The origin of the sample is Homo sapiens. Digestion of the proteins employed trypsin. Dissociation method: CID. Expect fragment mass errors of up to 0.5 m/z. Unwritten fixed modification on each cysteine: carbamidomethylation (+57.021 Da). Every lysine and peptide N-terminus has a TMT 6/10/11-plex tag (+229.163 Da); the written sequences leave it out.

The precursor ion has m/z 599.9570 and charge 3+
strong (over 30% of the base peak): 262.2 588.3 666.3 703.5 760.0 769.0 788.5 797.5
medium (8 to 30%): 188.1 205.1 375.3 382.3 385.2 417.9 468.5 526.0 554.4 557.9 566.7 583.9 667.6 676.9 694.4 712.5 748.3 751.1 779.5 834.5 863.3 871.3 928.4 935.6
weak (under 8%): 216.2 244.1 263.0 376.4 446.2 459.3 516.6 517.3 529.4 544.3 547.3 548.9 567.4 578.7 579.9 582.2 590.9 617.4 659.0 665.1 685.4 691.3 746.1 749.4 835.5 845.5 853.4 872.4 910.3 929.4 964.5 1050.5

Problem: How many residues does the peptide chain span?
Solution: Its length is 16 residues.

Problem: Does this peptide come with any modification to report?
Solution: None to report.

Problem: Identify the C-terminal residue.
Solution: Tryptophan, i.e. W.

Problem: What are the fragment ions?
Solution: y1 +W (205.1) | y2 +G (262.2) | y3 +L (375.3) | y4 +A (446.2) | y5 +T (547.3) | y7 +SG (691.3) | y8 +G (748.3) | y9 +D (863.3) | y10 +T (964.5) | b4 (666.3) | b5++ +P (382.3) | b6 +A (834.5) | b6++ (417.9) | b7 +T (935.6) | b7++ (468.5) | b8 +D (1050.5) | b8++ (526.0) | b9++ +G (554.4) | b12++ +SGT (676.9) | b13++ +A (712.5) | b14++ +L (769.0) | b15++ +G (797.5) | y2-H2O (244.1) | y5-H2O (529.4) | b11-H2O++ (617.4) | b13-H2O++ (703.5) | b14-H2O++ (760.0) | b15-H2O++ (788.5) | a3 (567.4) | y3 13C (376.4) | y8 13C (749.4) | b6 13C (835.5)

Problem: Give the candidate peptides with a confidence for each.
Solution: YDSAPATDGSGTALGW
How sure: 0.99

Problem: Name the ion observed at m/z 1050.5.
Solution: The m/z 1050.5 peak is b8, meaning the first 8 residues (YDSAPATD), charge 1+.

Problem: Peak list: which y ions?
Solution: y1, y2, y3, y4, y5, y7, y8, y9 and y10.